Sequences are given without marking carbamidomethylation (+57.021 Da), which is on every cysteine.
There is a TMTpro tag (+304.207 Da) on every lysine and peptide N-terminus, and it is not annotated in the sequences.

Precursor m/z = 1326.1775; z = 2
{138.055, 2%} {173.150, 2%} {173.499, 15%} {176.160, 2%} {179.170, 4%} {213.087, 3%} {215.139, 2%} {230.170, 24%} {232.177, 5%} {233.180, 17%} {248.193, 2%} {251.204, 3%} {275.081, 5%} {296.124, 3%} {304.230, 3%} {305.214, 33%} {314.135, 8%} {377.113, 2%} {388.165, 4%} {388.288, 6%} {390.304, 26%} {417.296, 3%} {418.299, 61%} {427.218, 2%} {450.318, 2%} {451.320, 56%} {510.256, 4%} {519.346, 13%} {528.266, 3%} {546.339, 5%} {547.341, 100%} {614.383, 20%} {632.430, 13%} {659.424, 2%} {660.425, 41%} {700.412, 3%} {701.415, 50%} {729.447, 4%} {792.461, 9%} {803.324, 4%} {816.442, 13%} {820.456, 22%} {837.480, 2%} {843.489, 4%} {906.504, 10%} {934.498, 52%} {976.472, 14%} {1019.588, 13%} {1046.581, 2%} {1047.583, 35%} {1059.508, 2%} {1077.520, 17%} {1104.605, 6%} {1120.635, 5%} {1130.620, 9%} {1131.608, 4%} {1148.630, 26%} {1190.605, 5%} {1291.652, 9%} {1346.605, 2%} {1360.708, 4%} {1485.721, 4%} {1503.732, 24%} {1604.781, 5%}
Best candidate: LEICNLTPDTLTCDSYK 99%
Mods: only the fixed ones
Formula: C102[13C]14H189N23[15N]4O38S2
Precursor mass error: -2.8 ppm
Backbone bonds with an ion: 15 of 16
Protein match: Calpain-2 catalytic subunit (Capn2, Q07009)
Species: Rattus norvegicus
Fragment ions:
ion	m/z
y1	451.320
y2	614.383
y3	701.415
y4	816.442
y5	976.472
y6	1077.520
y7	1190.605
y8	1291.652
y10	1503.732
y11	1604.781
b1	418.299
b2	547.341
b3	660.425
b4	820.456
b5	934.498
b6	1047.583
b7	1148.630
b9	1360.708
y6-H2O	1059.508
y10-H2O	1485.721
b7-H2O	1130.620
b7-NH3	1131.608
a1	390.304
a2	519.346
a3	632.430
a4	792.461
a5	906.504
a6	1019.588
a7	1120.635
internal PD	213.087
internal LT	215.139
internal CN	275.081
internal TPD-H2O	296.124
internal TPD	314.135
internal TCD	377.113
internal ICN	388.165
internal LTPD	427.218
internal PDTLT	528.266
cleaved tag	305.214

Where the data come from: The biological material was derived from Rattus norvegicus. Recorded for this sample: material: whole brain. Protease used: trypsin. Instrument: Orbitrap Fusion, HCD.